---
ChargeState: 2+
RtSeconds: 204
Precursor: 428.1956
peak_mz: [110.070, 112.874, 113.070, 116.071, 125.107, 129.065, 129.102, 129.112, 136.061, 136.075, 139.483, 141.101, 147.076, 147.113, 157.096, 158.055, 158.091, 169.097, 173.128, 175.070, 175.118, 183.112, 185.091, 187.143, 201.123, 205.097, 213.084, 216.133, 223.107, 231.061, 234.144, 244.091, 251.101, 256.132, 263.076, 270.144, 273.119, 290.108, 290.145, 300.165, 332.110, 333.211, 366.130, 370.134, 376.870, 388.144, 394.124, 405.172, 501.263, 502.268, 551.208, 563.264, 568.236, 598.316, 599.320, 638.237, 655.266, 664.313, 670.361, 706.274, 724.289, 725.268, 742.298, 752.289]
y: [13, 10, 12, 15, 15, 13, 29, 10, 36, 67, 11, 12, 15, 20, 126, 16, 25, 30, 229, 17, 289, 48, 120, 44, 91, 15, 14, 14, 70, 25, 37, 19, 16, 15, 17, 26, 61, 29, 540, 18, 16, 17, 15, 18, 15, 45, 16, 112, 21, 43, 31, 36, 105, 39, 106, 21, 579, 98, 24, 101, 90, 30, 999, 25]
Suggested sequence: ISSYDDR
Chance of being right: 99%
Modifications: none; Formula: C35H54N10O15; Calculated mass: 854.3770 Da; Explained intensity: 74%; Bond coverage: 6 of 6; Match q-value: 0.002; Measured neutral mass: 854.377 Da; Stretches of unproven order: none
Fragment assignments: 742.298: y(6) | 655.266: y(5) | 290.145: y(2) | 175.118: y(1) | 173.128: a(2) | 405.172: y(3) | 568.236: y(4) | 201.123: b(2) | 724.289: y(6)-H2O | 223.107: int SY-CO | 136.075: imm. Y | 273.119: y(2)-NH3 | 183.112: b(2)-H2O | 388.144: y(3)-NH3 | 551.208: y(4)-NH3 | 725.268: y(6)-NH3 | 270.144: b(3)-H2O | 158.091: y(1)-NH3 | 231.061: int DD | 638.237: y(5)-NH3 | 175.070: int SS | 251.101: int SY | 394.124: int YDD | 366.130: int SYD | 147.076: int SS-CO | 129.112: imm. R

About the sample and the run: Deep-scale proteomes of cell line models used in SARS-CoV-2 research (Calu-3, Caco-2, ACE2-transfected A549, Vero E6) and proteome changes upon viral infection of Vero E6 cells, reanalysed here. Protein cleavage by trypsin. Recorded on Orbitrap Fusion Lumos.